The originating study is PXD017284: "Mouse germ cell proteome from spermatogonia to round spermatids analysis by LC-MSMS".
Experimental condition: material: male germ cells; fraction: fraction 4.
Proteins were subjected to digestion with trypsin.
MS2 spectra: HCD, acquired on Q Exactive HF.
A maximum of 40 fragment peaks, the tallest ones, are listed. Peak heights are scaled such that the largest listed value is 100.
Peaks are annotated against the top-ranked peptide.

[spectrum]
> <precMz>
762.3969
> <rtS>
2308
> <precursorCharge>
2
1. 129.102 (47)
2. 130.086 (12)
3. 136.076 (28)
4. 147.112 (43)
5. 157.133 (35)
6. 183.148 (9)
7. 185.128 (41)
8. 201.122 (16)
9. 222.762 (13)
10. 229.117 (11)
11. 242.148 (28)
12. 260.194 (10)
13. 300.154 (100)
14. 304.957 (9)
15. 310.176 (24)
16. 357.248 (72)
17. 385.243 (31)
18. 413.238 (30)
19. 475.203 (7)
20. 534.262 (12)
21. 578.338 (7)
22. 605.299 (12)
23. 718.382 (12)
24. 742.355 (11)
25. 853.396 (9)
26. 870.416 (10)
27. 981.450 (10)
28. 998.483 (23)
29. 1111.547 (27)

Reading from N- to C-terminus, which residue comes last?
It is lysine (K).

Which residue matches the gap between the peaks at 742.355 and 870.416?
Here the gap is 128.061, a match for glutamine (Q) with its residue mass of 128.059.

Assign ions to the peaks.
129.102: y1-H2O
130.086: y1-NH3
136.076: Imm-Y
147.112: y1
157.133: a2
185.128: b2
201.122: internal-LD-CO
229.117: internal-LD
242.148: internal-LQ
300.154: b3
310.176: y2
385.243: a4
413.238: b4
534.262: y4
605.299: y5
742.355: y6
853.396: y7-NH3
870.416: y7
981.450: y8-NH3
998.483: y8
1111.547: y9

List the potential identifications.
ALDILQQHASHYK - almost certain

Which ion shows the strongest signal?
The ion b3 accounts for m/z 300.154: the first 3 residues (ALD), charge 1+.

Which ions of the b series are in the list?
b2, b3 and b4.

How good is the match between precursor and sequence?
The calculated m/z is 762.4019, so the error is -6.5 ppm.

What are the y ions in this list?
y1, y2, y4, y5, y6, y7, y8 and y9.